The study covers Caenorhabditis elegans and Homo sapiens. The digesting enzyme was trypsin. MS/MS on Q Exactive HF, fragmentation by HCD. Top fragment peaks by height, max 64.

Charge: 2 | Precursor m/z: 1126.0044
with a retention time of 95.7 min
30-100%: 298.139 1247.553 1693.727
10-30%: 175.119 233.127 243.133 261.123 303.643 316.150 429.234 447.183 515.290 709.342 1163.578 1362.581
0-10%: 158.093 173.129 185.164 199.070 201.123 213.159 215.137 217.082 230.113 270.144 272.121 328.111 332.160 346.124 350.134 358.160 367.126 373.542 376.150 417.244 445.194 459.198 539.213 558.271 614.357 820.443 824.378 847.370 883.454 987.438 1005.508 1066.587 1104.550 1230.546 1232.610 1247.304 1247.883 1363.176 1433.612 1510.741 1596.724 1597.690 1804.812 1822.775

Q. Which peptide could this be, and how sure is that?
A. DTVLEPYADPYYDYEIER [0.99]

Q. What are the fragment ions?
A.
- 158.09: y1-NH3
- 173.13: internal TV-CO
- 175.12: y1
- 185.16: internal VL-CO
- 199.07: b2-H2O
- 201.12: internal TV
- 213.16: internal VL
- 215.14: internal LE-CO
- 217.08: b2
- 233.13: internal PY-CO
- 243.13: internal LE
- 261.12: internal PY
- 298.14: b3-H2O
- 316.15: b3
- 332.16: internal PYA
- 350.13: internal YAD
- 376.15: internal DPY
- 417.24: y3
- 429.23: b4
- 447.18: internal PYAD
- 539.21: internal DPYY
- 558.27: b5
- 709.34: y5
- 824.38: y6
- 847.37: y13^2
- 987.44: y7
- 1230.55: y9-NH3
- 1247.55: y9
- 1362.58: y10
- 1433.61: y11
- 1693.73: y13
- 1822.78: y14

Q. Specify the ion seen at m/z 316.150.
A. At m/z 316.150: b3, corresponding to the first 3 residues (DTV), charge 1+.

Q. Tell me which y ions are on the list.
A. y1, y3, y5, y6, y7, y9, y10, y11, y13 and y14.

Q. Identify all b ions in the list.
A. b2, b3, b4 and b5.